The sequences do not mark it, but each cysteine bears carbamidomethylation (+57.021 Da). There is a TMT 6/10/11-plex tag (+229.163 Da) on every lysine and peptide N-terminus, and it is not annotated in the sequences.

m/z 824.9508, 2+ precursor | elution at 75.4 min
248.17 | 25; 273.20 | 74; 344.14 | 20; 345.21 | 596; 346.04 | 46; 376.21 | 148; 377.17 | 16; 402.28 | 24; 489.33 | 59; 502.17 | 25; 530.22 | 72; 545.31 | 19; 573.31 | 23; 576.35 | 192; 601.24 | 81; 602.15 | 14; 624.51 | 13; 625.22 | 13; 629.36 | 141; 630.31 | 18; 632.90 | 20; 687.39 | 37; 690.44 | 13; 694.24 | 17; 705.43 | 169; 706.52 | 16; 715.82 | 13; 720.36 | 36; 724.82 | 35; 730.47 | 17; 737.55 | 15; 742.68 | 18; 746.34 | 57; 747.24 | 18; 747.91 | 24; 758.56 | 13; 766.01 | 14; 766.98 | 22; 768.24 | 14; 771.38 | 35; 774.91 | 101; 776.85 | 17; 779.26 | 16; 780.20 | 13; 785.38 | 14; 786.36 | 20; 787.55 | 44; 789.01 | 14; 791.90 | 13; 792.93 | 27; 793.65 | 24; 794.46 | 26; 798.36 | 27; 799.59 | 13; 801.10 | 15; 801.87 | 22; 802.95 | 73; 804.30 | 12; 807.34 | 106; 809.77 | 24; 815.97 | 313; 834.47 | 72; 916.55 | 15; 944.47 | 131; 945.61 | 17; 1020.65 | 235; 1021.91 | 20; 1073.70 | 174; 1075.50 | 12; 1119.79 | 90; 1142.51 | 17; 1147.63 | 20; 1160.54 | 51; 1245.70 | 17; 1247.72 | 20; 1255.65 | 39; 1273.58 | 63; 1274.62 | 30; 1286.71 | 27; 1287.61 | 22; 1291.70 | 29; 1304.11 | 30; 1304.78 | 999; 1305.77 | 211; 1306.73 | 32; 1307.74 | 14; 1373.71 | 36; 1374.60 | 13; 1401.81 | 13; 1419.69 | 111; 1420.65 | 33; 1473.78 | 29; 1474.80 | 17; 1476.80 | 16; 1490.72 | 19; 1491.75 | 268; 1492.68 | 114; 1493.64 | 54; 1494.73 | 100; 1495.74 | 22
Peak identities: 376.21 -> y1 +K; 489.33 -> y2 +L; 576.35 -> y3 +S; 705.43 -> y4 +E; 834.47 -> y5 +E; 1020.65 -> y6 +W; 1119.79 -> y7 +V; 1247.72 -> y8 +Q; 1304.78 -> y9 +G; 345.21 -> b1 +N[Deamidated]; 402.28 -> b2 +G; 530.22 -> b3 +Q; 629.36 -> b4 +V; 944.47 -> b6 +WE; 1073.70 -> b7 +E; 1160.54 -> b8 +S; 1273.58 -> b9 +L; 687.39 -> y4-H2O; 1286.71 -> y9-H2O; 798.36 -> b5-NH3; 1255.65 -> b9-H2O; 601.24 -> a4; 815.97 -> precursor-H2O^2; 377.17 -> y1 M+1; 630.31 -> b4 M+1; 706.52 -> y4 M+1; 945.61 -> b6 M+1; 1274.62 -> b9 M+1; 1305.77 -> y9 M+1
Top hit: N[Deamidated]GQVWEESLK
Assignment confidence: very high
Alternative assignments: nothing close
Bonds covered: 9 of 9 | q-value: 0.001 | From protein: Lactoperoxidase (LPO, P22079) | Organism: Homo sapiens | Order not shown by the fragments: none

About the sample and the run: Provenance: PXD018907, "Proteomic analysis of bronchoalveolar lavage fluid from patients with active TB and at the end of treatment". The origin of the sample is Homo sapiens. Conditions of this sample: material: bronchoalveolar lavage fluid supernatant; mixed groups: active TB pretreatment and end of treatment in one TMT set; extract: albumin and IgG depleted, C18 StageTip fractionated peptides; fraction: fraction 2. Digestion: trypsin. Instrument and fragmentation method: Orbitrap Fusion Lumos, CID. Fragment tolerance: 0.5 m/z.